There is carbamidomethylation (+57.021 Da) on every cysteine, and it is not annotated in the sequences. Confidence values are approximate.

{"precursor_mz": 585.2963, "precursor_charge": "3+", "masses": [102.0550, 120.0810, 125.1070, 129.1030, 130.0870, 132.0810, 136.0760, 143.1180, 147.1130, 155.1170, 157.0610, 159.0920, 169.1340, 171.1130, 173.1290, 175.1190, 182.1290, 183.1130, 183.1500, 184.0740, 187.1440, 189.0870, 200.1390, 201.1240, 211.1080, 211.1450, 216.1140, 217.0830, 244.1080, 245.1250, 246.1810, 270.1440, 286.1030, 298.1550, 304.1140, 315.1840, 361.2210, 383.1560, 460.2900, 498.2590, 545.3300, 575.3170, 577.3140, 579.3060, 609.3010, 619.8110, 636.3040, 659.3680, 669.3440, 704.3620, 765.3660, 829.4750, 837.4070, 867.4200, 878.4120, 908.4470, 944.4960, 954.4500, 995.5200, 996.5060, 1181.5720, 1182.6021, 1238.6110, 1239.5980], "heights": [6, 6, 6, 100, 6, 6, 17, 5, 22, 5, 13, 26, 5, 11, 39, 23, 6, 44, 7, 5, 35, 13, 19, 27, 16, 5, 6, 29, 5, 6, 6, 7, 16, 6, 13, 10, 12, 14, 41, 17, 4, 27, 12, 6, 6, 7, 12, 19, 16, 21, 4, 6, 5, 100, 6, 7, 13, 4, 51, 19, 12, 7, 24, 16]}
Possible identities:
#1 LSSEVGWKYEDVVSR 99%
Calculated monoisotopic mass: 1752.8683 Da
Precursor error: -0.7 ppm
Backbone bonds with an ion: 11 of 14
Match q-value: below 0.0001
Observed mass: 1752.867 Da
Order not shown by the fragments: L1-S2, S3-E4, V13-S14
Labelled peaks:
102.0550 → immonium E
136.0760 → immonium Y
159.0920 → immonium W
173.1290 → a_2
175.1190 → y_1
183.1130 → b_2-H2O
189.0870 → int SE-CO
201.1240 → b_2
216.1140 → int GW-CO
217.0830 → int SE
244.1080 → int GW
245.1250 → y_2-NH3
270.1440 → b_3-H2O
286.1030 → int SSE-H2O
304.1140 → int SSE
315.1840 → int WK
361.2210 → y_3
460.2900 → y_4
498.2590 → y_8^2
575.3170 → y_5
619.8110 → y_10^2
669.3440 → y_11^2
704.3620 → y_6
867.4200 → y_7
995.5200 → y_8
1181.5720 → y_9
1238.6110 → y_10

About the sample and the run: The sample material stems from Neurospora crassa. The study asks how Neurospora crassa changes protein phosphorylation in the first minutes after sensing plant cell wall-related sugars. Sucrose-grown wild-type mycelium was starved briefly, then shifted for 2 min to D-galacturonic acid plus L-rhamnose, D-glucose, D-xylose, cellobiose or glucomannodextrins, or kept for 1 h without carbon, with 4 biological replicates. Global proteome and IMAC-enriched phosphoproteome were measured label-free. The sample: strain: FGSC 2489; genotype: wild type; medium: Vogel's salts, pre-grown on 2% sucrose; treatment: D-galacturonic acid + L-rhamnose; dose: 1 mM each; time: 2 minute. Peptides were produced with trypsin as the protease. For these measurements the instrument was Q Exactive.